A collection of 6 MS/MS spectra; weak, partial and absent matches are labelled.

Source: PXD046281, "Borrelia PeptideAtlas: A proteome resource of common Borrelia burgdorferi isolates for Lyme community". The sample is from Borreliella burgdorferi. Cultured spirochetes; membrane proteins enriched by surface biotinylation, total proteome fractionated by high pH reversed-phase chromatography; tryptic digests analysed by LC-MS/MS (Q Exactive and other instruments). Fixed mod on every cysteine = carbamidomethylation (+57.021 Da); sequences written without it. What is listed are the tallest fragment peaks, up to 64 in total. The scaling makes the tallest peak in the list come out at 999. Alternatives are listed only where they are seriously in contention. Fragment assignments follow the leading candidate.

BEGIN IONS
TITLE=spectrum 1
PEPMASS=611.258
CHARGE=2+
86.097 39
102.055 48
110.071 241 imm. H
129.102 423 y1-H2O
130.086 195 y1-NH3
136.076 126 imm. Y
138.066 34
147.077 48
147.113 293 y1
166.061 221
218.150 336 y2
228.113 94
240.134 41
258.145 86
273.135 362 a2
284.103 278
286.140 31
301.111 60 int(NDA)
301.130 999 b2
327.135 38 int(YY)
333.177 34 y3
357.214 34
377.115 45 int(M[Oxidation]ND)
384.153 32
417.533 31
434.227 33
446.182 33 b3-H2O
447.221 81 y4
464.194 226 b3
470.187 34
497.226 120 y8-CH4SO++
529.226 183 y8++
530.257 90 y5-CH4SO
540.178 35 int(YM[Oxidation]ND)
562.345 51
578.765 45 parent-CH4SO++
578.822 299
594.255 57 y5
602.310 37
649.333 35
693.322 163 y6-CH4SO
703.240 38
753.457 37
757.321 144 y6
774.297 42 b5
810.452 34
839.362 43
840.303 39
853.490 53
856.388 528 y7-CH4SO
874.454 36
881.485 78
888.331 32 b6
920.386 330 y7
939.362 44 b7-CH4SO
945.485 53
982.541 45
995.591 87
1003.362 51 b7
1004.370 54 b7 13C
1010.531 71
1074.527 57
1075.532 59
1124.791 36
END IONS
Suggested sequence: YHYYM[Oxidation]NDAK picked at isotope +1
Estimated confidence: 99%
Calculated mass: 1219.4968 Da

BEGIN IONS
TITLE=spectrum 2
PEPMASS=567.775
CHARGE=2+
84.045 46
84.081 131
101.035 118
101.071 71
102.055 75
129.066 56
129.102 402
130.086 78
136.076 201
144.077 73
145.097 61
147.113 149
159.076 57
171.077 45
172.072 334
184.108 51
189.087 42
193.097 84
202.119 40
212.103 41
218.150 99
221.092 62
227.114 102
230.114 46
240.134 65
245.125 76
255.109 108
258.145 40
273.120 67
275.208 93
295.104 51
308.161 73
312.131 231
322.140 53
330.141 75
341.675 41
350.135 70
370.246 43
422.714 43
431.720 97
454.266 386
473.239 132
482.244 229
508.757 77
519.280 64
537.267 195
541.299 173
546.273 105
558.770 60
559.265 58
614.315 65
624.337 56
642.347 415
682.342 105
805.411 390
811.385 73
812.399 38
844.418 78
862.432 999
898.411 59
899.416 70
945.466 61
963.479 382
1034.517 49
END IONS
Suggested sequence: no confident match

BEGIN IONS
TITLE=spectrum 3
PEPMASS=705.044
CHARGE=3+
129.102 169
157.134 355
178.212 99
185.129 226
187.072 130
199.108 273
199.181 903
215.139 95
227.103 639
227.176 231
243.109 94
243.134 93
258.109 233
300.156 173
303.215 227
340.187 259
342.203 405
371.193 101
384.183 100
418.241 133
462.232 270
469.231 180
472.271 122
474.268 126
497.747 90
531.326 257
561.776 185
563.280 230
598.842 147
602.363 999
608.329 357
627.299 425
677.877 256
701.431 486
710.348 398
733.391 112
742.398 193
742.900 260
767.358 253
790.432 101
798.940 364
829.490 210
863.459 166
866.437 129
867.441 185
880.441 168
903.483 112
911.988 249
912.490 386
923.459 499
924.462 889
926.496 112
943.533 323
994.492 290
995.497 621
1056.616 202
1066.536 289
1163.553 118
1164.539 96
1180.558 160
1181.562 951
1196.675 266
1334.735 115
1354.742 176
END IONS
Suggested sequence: unidentified

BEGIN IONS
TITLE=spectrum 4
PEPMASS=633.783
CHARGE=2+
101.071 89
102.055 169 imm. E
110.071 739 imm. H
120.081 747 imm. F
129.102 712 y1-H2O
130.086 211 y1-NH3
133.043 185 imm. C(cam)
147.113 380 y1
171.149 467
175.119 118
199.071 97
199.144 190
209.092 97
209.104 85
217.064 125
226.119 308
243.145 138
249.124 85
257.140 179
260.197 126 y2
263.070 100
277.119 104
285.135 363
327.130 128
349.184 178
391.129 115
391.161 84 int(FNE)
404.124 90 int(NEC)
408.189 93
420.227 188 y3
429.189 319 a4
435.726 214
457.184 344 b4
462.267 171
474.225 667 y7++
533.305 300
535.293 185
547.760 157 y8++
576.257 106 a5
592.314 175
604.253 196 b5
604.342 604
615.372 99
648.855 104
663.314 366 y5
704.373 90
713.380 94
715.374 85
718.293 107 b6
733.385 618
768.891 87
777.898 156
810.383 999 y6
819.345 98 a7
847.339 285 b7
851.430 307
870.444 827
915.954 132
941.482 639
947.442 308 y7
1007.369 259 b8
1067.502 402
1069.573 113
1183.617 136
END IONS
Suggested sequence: GDFHFNECIK
Estimated confidence: 99%
Calculated mass: 1265.5499 Da

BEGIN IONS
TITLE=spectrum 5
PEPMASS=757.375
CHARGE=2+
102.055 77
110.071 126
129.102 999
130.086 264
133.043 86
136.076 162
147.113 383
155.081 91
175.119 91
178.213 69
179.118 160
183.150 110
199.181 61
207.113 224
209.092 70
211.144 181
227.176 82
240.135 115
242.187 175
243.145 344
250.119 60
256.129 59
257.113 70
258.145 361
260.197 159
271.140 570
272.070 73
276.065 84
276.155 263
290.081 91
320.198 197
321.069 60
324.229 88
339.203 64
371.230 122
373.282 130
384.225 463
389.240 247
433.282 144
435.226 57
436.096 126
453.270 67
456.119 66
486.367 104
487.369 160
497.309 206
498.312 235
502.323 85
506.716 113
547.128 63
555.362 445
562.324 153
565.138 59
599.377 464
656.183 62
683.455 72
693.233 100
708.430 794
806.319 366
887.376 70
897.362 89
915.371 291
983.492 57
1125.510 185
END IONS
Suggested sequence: unidentified

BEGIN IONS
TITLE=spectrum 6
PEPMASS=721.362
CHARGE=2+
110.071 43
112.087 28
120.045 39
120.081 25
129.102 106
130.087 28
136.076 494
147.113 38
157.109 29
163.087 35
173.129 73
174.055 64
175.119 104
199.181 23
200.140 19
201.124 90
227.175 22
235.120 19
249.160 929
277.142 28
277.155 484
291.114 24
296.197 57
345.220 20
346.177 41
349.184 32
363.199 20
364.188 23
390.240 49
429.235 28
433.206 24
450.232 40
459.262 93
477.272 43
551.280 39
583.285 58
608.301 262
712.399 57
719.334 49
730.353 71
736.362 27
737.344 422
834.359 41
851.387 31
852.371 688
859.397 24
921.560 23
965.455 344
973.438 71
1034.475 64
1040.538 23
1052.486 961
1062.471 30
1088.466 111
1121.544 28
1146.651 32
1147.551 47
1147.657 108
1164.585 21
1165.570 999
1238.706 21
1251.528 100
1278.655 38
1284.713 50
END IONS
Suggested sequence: unidentified